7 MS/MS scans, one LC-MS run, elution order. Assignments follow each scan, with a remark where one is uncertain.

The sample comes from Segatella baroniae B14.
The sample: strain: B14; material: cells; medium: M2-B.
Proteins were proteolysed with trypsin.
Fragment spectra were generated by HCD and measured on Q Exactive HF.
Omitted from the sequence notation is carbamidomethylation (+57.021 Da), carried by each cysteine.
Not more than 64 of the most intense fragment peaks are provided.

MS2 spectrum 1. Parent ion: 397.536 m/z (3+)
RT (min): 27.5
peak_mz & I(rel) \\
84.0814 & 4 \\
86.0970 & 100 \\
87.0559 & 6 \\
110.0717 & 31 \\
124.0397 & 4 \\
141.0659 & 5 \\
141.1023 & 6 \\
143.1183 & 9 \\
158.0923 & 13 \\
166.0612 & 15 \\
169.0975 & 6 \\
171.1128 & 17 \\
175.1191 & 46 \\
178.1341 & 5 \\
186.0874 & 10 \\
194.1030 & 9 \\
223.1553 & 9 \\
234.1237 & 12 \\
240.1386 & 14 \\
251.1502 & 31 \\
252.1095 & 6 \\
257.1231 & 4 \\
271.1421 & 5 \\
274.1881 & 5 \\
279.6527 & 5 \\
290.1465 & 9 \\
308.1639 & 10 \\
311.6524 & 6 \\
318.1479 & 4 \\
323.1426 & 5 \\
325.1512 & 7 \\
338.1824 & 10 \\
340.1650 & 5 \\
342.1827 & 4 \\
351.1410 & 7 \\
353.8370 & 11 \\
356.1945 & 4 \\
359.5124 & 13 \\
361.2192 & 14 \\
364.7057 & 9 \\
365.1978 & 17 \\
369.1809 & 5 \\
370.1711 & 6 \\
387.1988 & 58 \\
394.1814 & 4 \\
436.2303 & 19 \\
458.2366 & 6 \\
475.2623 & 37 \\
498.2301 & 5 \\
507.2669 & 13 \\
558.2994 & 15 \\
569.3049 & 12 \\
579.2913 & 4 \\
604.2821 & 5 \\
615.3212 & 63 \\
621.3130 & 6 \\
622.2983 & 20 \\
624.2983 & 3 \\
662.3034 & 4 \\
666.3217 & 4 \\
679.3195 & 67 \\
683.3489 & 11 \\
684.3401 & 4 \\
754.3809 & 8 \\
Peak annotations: 175.1191 is y(1)+ +R, 290.1465 is y(2)+ +D, 387.1988 is y(3)+ +P, 194.1030 is y(3)++, 251.1502 is b(2)+ +LH, 436.2303 is b(4)+ +NA, 507.2669 is b(5)+ +A, 604.2821 is b(6)+ +N(-nh3), 158.0923 is y(1)-NH3+, 370.1711 is y(3)-NH3+, 569.3049 is y(5)-H2O+, 666.3217 is y(6)-H2O+, 223.1553 is a(2)+, 186.0874 is int NA, 252.1095 is int HN, 257.1231 is int NAA, 394.1814 is int HNAA, 86.0970 is imm. L/I, 87.0559 is imm. N, 110.0717 is imm. H
Putative IDs:
* LHNAAN(-nh3)VTPDR: 0.70
* something unlisted: 0.30

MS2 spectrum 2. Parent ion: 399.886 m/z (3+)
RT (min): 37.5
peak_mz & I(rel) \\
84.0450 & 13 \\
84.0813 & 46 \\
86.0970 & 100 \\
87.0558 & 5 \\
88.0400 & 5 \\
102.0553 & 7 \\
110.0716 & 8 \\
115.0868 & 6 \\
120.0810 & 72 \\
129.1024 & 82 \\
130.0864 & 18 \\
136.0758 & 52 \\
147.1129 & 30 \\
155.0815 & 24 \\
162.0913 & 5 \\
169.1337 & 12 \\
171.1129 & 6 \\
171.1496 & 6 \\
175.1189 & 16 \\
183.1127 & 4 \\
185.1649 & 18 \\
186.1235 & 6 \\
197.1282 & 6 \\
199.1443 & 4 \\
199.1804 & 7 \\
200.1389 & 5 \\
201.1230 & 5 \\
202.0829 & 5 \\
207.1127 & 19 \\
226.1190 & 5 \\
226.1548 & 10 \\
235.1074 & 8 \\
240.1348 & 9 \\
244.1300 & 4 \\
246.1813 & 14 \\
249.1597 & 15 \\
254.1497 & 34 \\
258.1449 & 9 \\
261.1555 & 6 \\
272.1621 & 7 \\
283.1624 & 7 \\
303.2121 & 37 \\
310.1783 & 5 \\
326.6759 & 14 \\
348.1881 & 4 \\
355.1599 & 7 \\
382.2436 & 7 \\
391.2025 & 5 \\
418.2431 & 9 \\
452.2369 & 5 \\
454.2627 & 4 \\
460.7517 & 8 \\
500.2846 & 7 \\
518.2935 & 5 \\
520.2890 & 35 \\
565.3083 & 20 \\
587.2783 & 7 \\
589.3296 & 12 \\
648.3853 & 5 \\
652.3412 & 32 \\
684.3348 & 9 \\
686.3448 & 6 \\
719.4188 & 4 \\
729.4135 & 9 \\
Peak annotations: 175.1189 is y(1)+ +R, 520.2890 is y(4)+ +PTF, 648.3853 is y(5)+ +K, 719.4188 is y(6)+ +A, 460.7517 is y(8)++ +NS, 391.2025 is b(3)+ +YIN, 452.2369 is y(8)-NH3++, 249.1597 is a(2)+, 84.0813 is imm. K-NH3, 86.0970 is imm. L/I, 87.0558 is imm. N, 120.0810 is imm. F, 136.0758 is imm. Y
Putative IDs:
* YINSAKPTFR isolated at M+1: 0.80
* something unlisted: 0.20

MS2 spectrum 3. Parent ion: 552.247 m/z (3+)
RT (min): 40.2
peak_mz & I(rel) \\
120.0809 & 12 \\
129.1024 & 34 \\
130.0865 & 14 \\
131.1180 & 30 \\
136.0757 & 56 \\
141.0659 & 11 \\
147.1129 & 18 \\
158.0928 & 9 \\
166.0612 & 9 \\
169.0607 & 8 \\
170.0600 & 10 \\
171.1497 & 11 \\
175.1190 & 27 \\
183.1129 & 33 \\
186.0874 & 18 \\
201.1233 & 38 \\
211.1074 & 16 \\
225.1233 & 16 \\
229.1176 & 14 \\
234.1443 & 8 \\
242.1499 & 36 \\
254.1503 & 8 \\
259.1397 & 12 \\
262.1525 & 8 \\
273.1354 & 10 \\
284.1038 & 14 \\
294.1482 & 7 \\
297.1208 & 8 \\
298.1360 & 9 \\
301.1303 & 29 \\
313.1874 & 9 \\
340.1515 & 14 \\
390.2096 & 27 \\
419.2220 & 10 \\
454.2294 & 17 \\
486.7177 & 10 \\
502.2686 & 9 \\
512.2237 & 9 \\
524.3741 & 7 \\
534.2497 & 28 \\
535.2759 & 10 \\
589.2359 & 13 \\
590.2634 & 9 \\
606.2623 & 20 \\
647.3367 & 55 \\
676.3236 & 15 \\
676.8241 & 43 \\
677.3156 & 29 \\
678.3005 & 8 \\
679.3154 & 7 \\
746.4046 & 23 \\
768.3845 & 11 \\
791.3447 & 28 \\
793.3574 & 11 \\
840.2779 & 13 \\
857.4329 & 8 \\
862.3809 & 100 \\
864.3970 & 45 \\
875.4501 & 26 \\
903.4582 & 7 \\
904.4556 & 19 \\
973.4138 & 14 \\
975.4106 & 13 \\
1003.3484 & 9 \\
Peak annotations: 147.1129 is y(1)+ +K, 294.1482 is y(2)+ +M(ox), 186.0874 is b(2)+ +AN, 679.3154 is b(6)+, 129.1024 is y(1)-H2O+, 130.0865 is y(1)-NH3+, 169.0607 is b(2)-NH3+, 158.0928 is a(2)+, 120.0809 is imm. F, 136.0757 is imm. Y
Putative IDs:
* ANLENHDQYQFM(ox)K isolated at M+1: 0.75
* something unlisted: 0.25

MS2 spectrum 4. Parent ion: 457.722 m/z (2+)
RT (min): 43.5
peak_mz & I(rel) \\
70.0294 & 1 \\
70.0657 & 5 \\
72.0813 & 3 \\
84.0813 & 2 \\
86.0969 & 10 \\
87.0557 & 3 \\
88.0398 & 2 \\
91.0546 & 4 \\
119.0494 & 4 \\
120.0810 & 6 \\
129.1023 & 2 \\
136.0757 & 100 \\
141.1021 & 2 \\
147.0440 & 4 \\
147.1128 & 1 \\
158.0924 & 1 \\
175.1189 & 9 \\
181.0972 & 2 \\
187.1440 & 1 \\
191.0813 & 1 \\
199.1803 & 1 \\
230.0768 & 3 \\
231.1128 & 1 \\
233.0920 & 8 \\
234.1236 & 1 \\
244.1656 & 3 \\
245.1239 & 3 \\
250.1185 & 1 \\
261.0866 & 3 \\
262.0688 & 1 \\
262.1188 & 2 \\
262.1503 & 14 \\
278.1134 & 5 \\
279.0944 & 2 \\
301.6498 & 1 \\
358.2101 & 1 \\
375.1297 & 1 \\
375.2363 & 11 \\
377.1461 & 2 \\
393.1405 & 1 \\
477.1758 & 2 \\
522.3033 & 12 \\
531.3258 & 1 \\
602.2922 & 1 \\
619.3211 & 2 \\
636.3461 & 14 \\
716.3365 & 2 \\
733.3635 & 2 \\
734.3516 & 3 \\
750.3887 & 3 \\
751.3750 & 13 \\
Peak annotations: 175.1189 is y(1)+ +R, 262.1503 is y(2)+ +S, 375.2363 is y(3)+ +I, 522.3033 is y(4)+ +F, 636.3461 is y(5)+ +N, 751.3750 is y(6)+ +N(deam), 279.0944 is b(2)+ +YN(deam), 393.1405 is b(3)+ +N, 158.0924 is y(1)-NH3+, 245.1239 is y(2)-NH3+, 358.2101 is y(3)-NH3+, 619.3211 is y(5)-NH3+, 733.3635 is y(6)-H2O+, 734.3516 is y(6)-NH3+, 261.0866 is b(2)-H2O+, 262.0688 is b(2)-NH3+, 375.1297 is b(3)-H2O+, 230.0768 is int N(deam)N, 234.1236 is int NF-CO, 262.1188 is int NF, 377.1461 is int N(deam)NF, 86.0969 is imm. L/I, 87.0557 is imm. N, 120.0810 is imm. F, 136.0757 is imm. Y
Putative IDs:
* YN(deam)NFISR: 0.98
Mods: deamidation on N2
Formula: C41H59N11O13

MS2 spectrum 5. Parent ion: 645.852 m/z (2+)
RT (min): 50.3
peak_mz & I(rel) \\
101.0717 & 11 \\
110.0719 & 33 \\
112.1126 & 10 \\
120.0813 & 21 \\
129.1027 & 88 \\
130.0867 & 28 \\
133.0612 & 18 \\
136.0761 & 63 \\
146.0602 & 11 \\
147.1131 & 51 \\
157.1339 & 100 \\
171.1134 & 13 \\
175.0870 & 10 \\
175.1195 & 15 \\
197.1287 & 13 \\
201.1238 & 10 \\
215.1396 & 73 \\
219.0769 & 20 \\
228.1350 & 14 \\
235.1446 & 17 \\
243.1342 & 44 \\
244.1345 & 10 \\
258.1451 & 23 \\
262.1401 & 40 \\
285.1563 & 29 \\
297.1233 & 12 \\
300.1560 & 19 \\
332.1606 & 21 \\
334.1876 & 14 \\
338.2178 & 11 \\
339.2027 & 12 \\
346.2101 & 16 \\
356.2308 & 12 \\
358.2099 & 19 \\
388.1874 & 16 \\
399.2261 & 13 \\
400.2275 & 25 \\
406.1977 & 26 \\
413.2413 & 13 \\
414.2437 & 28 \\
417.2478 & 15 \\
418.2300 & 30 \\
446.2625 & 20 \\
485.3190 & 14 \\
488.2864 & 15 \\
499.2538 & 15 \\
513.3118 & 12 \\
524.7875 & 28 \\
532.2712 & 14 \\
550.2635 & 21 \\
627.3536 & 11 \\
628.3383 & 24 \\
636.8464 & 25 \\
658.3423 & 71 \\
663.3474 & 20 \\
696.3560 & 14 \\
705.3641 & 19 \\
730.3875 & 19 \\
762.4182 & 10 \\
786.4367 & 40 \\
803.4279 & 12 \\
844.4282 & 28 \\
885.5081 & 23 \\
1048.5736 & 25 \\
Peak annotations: 147.1131 is y(1)+ +K, 446.2625 is y(4)+ +VAE, 658.3423 is y(6)+ +PD, 786.4367 is y(7)+ +K, 885.5081 is y(8)+ +V, 1048.5736 is y(9)+ +Y, 524.7875 is y(9)++, 243.1342 is b(2)+ +EI, 406.1977 is b(3)+ +Y, 129.1027 is y(1)-H2O+, 130.0867 is y(1)-NH3+, 258.1451 is y(2)-H2O+, 388.1874 is b(3)-H2O+, 215.1396 is a(2)+, 636.8464 is precursor-H2O++, 300.1560 is int VAE, 488.2864 is int YVKP, 136.0761 is imm. Y
Putative IDs:
* EIYVKPDVAEK: 0.99
Mods: none
Formula: C59H95N13O19

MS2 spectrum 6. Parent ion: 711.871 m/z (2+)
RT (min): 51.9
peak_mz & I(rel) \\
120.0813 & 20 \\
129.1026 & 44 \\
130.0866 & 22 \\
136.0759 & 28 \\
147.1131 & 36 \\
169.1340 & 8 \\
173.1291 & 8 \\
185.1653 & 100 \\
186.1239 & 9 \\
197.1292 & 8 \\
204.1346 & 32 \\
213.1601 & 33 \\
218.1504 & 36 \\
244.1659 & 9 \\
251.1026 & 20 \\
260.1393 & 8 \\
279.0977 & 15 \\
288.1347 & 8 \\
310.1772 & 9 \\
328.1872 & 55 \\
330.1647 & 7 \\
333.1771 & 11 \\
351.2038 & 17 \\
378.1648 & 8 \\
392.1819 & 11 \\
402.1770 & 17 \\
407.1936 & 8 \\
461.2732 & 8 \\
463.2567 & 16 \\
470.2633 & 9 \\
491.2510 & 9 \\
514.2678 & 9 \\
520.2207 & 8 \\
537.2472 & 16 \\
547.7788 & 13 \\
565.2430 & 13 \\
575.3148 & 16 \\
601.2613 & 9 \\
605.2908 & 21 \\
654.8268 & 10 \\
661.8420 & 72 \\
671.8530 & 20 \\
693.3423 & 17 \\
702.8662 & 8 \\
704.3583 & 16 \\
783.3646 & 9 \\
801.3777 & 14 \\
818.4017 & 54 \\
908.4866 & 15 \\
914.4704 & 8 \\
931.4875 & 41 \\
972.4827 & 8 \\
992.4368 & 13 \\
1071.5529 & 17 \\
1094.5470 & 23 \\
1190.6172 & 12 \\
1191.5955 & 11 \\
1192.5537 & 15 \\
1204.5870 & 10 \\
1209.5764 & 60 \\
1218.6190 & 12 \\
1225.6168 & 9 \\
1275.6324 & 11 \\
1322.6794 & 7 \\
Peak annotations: 147.1131 is y(1)+ +K, 204.1346 is y(2)+ +G, 351.2038 is y(3)+ +F, 514.2678 is y(4)+ +Y, 1225.6168 is y(10)+, 1322.6794 is y(11)+ +P, 661.8420 is y(11)++, 197.1292 is b(2)+ +VP, 908.4866 is b(8)+, 1071.5529 is b(9)+ +Y, 1218.6190 is b(10)+ +F, 1275.6324 is b(11)+ +G, 129.1026 is y(1)-H2O+, 130.0866 is y(1)-NH3+, 186.1239 is y(2)-H2O+, 169.1340 is a(2)+, 1190.6172 is a(10)+, 702.8662 is precursor-NH3++, 120.0813 is imm. F, 136.0759 is imm. Y
Putative IDs:
* VPIERPSEYFGK isolated at M+1: 0.90
Mods: none
Formula: C66H100N16O19

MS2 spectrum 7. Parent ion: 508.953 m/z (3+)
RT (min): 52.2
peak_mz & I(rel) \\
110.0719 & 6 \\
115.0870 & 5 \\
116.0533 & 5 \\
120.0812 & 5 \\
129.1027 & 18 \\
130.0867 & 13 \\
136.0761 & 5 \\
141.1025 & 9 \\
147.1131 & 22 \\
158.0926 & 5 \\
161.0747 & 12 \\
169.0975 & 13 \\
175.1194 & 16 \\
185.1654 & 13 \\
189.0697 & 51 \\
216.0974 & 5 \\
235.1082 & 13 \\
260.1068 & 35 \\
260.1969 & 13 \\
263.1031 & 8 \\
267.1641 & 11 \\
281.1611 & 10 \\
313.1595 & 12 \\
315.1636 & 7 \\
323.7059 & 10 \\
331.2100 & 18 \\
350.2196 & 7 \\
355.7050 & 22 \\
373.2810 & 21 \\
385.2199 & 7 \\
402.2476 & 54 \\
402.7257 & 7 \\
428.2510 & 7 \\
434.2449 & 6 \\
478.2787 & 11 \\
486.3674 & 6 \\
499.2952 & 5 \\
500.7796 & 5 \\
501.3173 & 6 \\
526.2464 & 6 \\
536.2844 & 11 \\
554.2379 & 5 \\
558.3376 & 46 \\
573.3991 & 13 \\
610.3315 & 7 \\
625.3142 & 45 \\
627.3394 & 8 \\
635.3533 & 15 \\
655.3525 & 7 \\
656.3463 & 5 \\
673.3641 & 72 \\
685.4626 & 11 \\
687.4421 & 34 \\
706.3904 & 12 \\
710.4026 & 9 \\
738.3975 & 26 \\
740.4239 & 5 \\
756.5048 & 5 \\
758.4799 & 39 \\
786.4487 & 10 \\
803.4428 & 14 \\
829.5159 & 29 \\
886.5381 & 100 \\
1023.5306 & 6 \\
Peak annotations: 175.1194 is y(1)+ +R, 331.2100 is y(3)+ +GV, 402.2476 is y(4)+ +A, 501.3173 is y(5)+ +V, 558.3376 is y(6)+ +G, 673.3641 is y(7)+ +D, 786.4487 is y(8)+ +I, 656.3463 is y(12)++, 350.2196 is b(3)+ +VIH, 478.2787 is b(4)+ +Q, 625.3142 is b(5)+ +M(ox), 313.1595 is b(5)++, 738.3975 is b(6)+ +I, 1023.5306 is b(9)+ +IDG, 158.0926 is y(1)-NH3+, 385.2199 is y(4)-NH3+, 655.3525 is y(7)-H2O+, 185.1654 is a(2)+, 710.4026 is a(6)+, 526.2464 is int IHQM(ox), 110.0719 is imm. H
Putative IDs:
* VIHQM(ox)IIDGVAGVR isolated at M+1: 0.99
Mods: oxidation on M5
Formula: C66H114N20O19S